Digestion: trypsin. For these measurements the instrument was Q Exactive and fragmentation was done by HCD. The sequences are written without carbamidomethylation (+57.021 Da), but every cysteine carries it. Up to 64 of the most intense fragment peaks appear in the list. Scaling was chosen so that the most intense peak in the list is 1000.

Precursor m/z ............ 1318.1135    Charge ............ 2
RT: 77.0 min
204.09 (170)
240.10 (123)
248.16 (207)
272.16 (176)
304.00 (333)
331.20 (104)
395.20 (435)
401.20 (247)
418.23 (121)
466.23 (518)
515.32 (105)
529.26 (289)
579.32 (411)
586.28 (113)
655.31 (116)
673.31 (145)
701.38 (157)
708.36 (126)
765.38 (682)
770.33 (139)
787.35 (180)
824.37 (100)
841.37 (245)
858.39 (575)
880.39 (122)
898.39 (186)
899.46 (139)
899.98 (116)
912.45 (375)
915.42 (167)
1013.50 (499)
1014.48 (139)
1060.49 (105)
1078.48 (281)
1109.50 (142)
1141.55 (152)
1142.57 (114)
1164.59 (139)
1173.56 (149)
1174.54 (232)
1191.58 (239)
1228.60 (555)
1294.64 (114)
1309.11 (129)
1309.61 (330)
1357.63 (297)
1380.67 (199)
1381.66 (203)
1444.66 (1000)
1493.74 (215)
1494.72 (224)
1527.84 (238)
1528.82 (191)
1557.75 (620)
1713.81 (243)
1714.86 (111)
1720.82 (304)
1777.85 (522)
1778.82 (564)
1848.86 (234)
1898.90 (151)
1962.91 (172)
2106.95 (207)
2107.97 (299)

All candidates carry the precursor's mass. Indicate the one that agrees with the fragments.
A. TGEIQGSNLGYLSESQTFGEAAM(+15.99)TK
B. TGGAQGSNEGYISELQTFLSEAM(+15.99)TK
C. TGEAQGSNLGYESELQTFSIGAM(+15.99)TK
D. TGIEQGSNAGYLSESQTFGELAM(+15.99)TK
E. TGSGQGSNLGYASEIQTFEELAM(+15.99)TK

D = TGIEQGSNAGYLSESQTFGELAM(+15.99)TK. Matching b and y ions: 12 for A, 4 for B, 10 for C, 28 for D and 5 for E.

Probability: 99%
Labelled peaks: y2 at 248.16, b3 at 272.16, y3-CH4SO at 331.20, y3 at 395.20, b4 at 401.20, y4 at 466.23, b5 at 529.26, y5 at 579.32, b6 at 586.28, b7-H2O at 655.31, b7 at 673.31, y7-CH4SO at 701.38, y6 at 708.36, y7 at 765.38, b8-NH3 at 770.33, b8 at 787.35, b9-NH3 at 841.37, b9 at 858.39, b10-NH3 at 898.39, y8 at 912.45, b10 at 915.42, y9 at 1013.50, b11-H2O at 1060.49, b11 at 1078.48, y21-NH3++ at 1109.50, y10 at 1141.55, y11-CH4SO at 1164.59, b12-H2O at 1173.56, b12-NH3 at 1174.54, b12 at 1191.58, y11 at 1228.60, parent-H2O++ at 1309.11, parent-NH3++ at 1309.61, y12 at 1357.63, y13-CH4SO at 1380.67, y13-CH4SO isotope at 1381.66, y13 at 1444.66, y14-CH4SO at 1493.74, y14 at 1557.75, y15 at 1720.82, y16 at 1777.85, y17 at 1848.86, y18-CH4SO at 1898.90, y18 at 1962.91, y20 at 2106.95